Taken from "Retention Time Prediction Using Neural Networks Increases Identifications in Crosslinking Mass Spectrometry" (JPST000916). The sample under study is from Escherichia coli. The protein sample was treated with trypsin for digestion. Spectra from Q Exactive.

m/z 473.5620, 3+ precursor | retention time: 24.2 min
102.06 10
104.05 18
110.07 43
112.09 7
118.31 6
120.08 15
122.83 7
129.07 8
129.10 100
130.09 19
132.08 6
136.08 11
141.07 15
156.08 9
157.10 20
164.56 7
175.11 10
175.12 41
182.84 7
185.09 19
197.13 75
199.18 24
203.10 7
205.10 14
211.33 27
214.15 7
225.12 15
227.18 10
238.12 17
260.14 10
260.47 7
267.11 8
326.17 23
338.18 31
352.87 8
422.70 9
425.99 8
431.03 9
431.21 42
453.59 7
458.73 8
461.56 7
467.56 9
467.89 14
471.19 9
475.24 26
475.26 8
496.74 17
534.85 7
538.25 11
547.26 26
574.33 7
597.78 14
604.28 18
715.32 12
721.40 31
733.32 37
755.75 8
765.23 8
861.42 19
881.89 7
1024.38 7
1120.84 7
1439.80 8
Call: [-17.0265]-QLTTMKEEHYR
How sure: 99%
Modified residues: cyclisation to pyroglutamate on the N-terminus
Calculated mass: 1417.6660 Da
Precursor error: -1.3 ppm
Intensity explained: 56%
Measured neutral mass: 1417.664 Da
Residues whose order the peaks leave open: Q1-L2
Peak annotations: [(197.13, "a2+"), (110.07, "imm. H"), (431.21, "y6++"), (175.12, "y1+"), (733.32, "y5+"), (338.18, "y2+"), (475.24, "y3+"), (547.26, "y8++"), (326.17, "b3+"), (185.09, "internal TT-H2O"), (861.42, "y6+"), (104.05, "imm. M"), (604.28, "y4+"), (238.12, "y3++"), (496.74, "y7++"), (225.12, "b2+"), (597.78, "y9++"), (467.89, "precursor-H2O+++ M+1"), (715.32, "y5-H2O+"), (538.25, "y8-H2O++"), (136.08, "imm. Y"), (260.14, "internal MK"), (175.11, "internal TT-CO"), (102.06, "imm. E"), (467.56, "precursor-H2O+++"), (422.70, "y6-NH3++"), (267.11, "internal EH"), (112.09, "imm. R-NH3"), (203.10, "internal TT")]